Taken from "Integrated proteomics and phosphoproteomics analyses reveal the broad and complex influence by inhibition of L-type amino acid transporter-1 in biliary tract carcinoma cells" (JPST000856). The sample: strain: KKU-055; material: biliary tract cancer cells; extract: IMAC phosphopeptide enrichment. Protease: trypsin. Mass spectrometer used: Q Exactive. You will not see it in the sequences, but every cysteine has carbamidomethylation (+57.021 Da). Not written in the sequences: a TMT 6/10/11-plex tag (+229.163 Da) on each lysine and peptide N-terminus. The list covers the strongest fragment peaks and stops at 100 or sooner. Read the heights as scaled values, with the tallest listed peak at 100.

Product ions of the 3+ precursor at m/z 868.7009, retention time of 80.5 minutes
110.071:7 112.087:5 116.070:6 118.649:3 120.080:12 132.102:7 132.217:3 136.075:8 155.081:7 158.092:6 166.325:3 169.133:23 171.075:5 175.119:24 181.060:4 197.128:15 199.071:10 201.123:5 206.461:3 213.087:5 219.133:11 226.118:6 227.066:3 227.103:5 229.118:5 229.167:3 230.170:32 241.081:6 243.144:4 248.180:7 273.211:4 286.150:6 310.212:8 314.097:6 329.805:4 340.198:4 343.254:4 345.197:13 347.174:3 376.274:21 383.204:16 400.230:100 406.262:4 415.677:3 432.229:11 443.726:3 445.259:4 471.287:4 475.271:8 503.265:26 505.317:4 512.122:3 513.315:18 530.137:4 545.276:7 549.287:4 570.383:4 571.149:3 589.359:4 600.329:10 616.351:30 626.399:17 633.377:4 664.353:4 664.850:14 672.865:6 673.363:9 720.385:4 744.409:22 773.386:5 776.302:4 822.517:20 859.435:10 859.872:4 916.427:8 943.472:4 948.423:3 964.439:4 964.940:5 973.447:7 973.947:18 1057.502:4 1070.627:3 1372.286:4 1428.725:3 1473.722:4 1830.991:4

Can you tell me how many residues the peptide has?
21 residues long.

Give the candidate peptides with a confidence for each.
DSALQDT[Phospho]DDS[Phospho]DDDPVLIPGAR
Match confidence: 99%
Close rivals: nothing close

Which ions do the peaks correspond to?
112.087 imm(R-NH3); 155.081 PG internal; 158.092 y1-NH3; 169.133 PV-CO internal; 175.119 y1; 197.128 PV internal; 213.087 DP internal; 226.118 PGA internal; 230.170 intact tag; 286.150 y3-NH3; 310.212 PVL internal; 345.197 b1; 383.204 y4-NH3; 400.230 y4; 432.229 b2; 475.271 a3; 503.265 b3; 513.315 y5; 616.351 b4; 626.399 y6; 744.409 b5; 822.517 y8; 859.435 b6; 1057.502 b8-H3PO4

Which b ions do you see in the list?
b1, b2, b3, b4, b5 and b6.

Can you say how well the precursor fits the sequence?
We calculate m/z 868.7033, so the error is -2.7 ppm.

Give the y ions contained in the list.
y1, y4, y5, y6 and y8.

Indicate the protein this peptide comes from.
DDB1- and CUL4-associated factor 6 (DCAF6, Q58WW2), residues 648 to 668.